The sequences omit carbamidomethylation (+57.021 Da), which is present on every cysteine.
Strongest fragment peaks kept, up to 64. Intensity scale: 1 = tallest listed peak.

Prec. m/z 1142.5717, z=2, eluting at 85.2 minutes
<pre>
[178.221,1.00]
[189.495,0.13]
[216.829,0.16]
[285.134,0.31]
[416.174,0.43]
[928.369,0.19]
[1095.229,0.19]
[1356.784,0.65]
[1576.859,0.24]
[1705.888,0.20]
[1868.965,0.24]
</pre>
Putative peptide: FHMYEGYPLWK[GG]VTFPVR
Certainty: 0.90
PTMs: a diglycine remnant of ubiquitin on K11
Explained intensity: 55%
Bonds covered: 4 of 16
Taxon: Homo sapiens
Stretches of unproven order: F1-H2, Y4-E5, G6-Y7, P8-R17
Peak assignments: b2 at 285.134 | b3 at 416.174 | b7 at 928.369 | y10 at 1356.784 | y12 at 1576.859 | y14 at 1868.965

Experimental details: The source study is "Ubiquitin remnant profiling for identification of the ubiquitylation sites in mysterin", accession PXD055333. Organism: Homo sapiens. Sample conditions: strain: HEK293T; material: cells; genotype: mysterin RING finger and ATPase mutant (H4014N/K2426A/K2775A) overexpression; extract: K-ε-GG ubiquitin remnant peptide enrichment. Protease: trypsin. Which instrument and fragmentation? Orbitrap Fusion Lumos and HCD.